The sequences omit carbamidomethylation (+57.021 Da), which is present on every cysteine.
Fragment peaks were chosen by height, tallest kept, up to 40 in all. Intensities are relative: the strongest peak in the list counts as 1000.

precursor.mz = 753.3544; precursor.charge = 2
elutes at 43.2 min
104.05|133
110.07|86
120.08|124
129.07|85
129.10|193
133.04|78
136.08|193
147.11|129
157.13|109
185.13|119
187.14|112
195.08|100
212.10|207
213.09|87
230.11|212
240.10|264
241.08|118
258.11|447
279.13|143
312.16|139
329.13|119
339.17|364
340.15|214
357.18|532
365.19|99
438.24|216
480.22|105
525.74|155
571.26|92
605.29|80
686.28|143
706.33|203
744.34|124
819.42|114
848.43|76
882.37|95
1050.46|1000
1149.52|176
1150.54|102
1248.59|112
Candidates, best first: {"QEVVPACLEDSMK": "99%"}
Elemental formula: C62H104N16O23S2; Precursor mass error: +2.7 ppm; Intensity explained: 70%; Backbone bonds with an ion: 7 of 12
Fragment matches: 147.11 -> y1; 365.19 -> y3; 480.22 -> y4; 882.37 -> y7; 1050.46 -> y9; 525.74 -> y9 2+; 1149.52 -> y10; 1248.59 -> y11; 258.11 -> b2; 357.18 -> b3; 129.10 -> y1-H2O; 240.10 -> b2-H2O; 241.08 -> b2-NH3; 339.17 -> b3-H2O; 340.15 -> b3-NH3; 438.24 -> b4-H2O; 230.11 -> a2; 744.34 -> prec-H2O 2+; 329.13 -> internal PAC; 686.28 -> internal PACLED; 104.05 -> M immonium; 133.04 -> C(cam) immonium

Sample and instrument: Apparently 1 µg total protein injected on a Q Exactive with a 12 cm column at room temperature; acetic acid may have been used in extraction. The enzyme used for digestion was trypsin. Which fragmentation method? HCD.